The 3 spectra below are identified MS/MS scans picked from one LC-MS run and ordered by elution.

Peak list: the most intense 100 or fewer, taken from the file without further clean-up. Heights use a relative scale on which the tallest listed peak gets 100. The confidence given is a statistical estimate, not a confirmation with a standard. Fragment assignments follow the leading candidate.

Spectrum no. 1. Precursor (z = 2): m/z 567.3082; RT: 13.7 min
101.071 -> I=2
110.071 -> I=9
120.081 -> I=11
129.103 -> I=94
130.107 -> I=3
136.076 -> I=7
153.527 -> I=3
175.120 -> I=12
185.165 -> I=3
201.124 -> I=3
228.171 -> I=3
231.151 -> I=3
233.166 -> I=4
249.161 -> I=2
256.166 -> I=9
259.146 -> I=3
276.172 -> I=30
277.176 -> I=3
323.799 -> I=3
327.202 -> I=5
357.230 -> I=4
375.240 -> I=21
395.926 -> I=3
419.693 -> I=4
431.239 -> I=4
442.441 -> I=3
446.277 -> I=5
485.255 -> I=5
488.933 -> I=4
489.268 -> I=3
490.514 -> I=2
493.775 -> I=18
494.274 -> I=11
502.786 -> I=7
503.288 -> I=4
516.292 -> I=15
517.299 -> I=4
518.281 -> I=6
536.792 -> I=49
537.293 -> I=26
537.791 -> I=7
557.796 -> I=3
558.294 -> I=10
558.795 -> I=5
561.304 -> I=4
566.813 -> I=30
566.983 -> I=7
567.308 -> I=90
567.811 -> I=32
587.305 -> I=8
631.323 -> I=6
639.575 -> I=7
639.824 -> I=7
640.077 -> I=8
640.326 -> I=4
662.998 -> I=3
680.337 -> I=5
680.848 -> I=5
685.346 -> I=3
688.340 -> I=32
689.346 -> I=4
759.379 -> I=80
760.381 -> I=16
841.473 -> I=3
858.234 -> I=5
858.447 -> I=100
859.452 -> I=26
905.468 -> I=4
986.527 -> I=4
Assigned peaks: 175.120 (y1 +R), 375.240 (y3 +VT), 986.527 (y8), 493.775 (y8++), 276.172 (b2 +FK), 631.323 (b5 +PEE), 759.379 (b6 +Q), 858.447 (b7 +V), 357.230 (y3-H2O), 485.255 (y8-NH3++), 259.146 (b2-NH3), 558.294 (precursor-H2O++), 567.308 (precursor++), 201.124 (internal VT), 101.071 (Imm-Q), 120.081 (Imm-F), 277.176 (b2 iso1), 494.274 (y8++ iso1), 558.795 (precursor-H2O++ iso1), 567.811 (precursor++ iso1), 760.381 (b6 iso1), 859.452 (b7 iso1)
Proposed sequence: FKPEEQVTR (confidence 0.85)
PTMs: none
Molecular formula: C50H80N14O16
Theoretical neutral mass: 1132.5877 Da
Precursor mass error: +12.5 ppm
Explained intensity: 53%
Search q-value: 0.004

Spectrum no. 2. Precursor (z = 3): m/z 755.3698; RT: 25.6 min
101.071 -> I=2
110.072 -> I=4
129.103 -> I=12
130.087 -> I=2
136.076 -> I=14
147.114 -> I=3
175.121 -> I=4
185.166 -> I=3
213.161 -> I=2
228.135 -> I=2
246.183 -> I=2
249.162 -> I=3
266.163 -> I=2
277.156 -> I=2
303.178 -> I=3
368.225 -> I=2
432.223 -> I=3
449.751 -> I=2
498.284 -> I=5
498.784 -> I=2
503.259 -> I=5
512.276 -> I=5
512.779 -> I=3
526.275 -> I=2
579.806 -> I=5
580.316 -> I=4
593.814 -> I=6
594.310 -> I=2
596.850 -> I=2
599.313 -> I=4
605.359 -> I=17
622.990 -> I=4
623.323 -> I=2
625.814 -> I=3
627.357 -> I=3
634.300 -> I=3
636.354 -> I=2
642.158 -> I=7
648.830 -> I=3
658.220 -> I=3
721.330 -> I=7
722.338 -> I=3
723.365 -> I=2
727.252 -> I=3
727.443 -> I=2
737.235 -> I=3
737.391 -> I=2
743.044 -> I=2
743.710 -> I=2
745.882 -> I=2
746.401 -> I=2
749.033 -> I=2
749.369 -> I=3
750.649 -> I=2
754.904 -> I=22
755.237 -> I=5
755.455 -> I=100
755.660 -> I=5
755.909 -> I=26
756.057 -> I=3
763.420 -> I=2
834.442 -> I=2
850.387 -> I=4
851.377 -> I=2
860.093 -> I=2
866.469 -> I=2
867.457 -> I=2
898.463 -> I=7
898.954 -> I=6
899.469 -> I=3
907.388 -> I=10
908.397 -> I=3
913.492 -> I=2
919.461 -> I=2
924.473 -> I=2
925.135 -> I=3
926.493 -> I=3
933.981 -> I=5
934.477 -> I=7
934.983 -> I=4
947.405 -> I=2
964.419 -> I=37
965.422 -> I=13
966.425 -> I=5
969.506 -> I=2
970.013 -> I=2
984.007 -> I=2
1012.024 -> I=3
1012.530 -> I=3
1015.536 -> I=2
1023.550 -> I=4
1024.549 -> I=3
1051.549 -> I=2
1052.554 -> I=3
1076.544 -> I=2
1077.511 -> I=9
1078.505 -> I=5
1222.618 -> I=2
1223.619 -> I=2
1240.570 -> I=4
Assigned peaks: 175.121 (y1 +R), 303.178 (y3 +GA), 432.223 (y4 +E), 503.259 (y5 +A), 634.300 (y6 +M), 721.330 (y7 +S), 850.387 (y8 +E), 907.388 (y9 +G), 964.419 (y10 +G), 1077.511 (y11 +L), 1240.570 (y12 +Y), 526.275 (b4), 867.457 (b7 +PIM), 924.473 (b8 +G), 1023.550 (b9 +V), 512.276 (b9++), 593.814 (b10++ +Y), 947.405 (y10-NH3), 498.284 (a4), 749.033 (precursor-H2O+++), 749.369 (precursor-NH3+++), 228.135 (internal LGG), 249.162 (internal YL-CO), 266.163 (internal HK), 277.156 (internal YL), 110.072 (Imm-H), 136.076 (Imm-Y), 512.779 (b9++ iso1), 594.310 (b10++ iso1), 722.338 (y7 iso1), 908.397 (y9 iso1), 965.422 (y10 iso1), 966.425 (y10 iso2), 1024.549 (b9 iso1), 1078.505 (y11 iso1)
Proposed sequence: YPHKPIMGVYLGGESMAEGAR as its M+1 isotope (confidence 0.90)
PTMs: none
Molecular formula: C100H155N27O29S2
Theoretical neutral mass: 2262.0925 Da
Explained intensity: 35%
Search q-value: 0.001

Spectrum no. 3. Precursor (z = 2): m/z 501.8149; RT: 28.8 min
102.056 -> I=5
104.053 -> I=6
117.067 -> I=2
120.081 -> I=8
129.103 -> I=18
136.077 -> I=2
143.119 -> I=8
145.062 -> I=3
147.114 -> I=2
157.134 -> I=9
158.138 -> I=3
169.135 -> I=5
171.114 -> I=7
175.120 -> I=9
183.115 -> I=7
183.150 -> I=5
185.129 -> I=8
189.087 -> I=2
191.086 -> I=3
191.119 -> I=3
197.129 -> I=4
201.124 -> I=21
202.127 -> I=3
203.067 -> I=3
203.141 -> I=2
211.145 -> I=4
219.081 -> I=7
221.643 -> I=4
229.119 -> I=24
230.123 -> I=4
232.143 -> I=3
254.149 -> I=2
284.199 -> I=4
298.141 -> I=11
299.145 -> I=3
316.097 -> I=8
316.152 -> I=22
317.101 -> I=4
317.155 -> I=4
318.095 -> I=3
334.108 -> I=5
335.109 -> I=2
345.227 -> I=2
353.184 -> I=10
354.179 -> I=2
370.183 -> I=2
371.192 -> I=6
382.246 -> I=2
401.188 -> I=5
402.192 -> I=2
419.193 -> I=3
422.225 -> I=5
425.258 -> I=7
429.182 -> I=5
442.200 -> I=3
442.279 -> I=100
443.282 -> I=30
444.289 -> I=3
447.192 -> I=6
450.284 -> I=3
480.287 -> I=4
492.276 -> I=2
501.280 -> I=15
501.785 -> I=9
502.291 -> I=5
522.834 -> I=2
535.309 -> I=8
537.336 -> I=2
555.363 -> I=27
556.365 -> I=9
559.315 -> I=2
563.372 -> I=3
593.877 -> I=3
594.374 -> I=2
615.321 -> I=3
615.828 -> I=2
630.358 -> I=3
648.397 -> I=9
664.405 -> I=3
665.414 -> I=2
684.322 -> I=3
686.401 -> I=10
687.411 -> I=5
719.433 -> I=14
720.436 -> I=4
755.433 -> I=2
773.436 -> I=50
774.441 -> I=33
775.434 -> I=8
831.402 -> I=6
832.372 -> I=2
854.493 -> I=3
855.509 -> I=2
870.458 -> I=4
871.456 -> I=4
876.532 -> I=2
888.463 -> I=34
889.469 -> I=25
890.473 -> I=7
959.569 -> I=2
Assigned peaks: 147.114 (y1 +K), 422.225 (y4 +STS), 535.309 (y5 +L), 648.397 (y6 +I), 719.433 (y7 +A), 171.114 (b2 +LG), 284.199 (b3 +I), 129.103 (y1-H2O), 143.119 (a2), 720.436 (y7 iso1)
Proposed sequence: LGIAILSTSK (confidence 0.90)
PTMs: none
Molecular formula: C45H83N11O14
Theoretical neutral mass: 1001.6121 Da
Precursor mass error: +3.1 ppm
Explained intensity: 10%
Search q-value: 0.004

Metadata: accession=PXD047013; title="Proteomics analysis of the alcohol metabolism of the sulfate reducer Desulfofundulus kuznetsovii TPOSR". The specimen is from Desulfofundulus sp. TPOSR. Experimental condition: strain: TPOSR (DSM 110707); genome: GCF_011393055.1; material: cells; treatment: lactate (20 mM) as electron donor; time: mid-exponential phase. Proteins were subjected to digestion with trypsin. MS2 spectra: HCD, acquired on Orbitrap Exploris 480.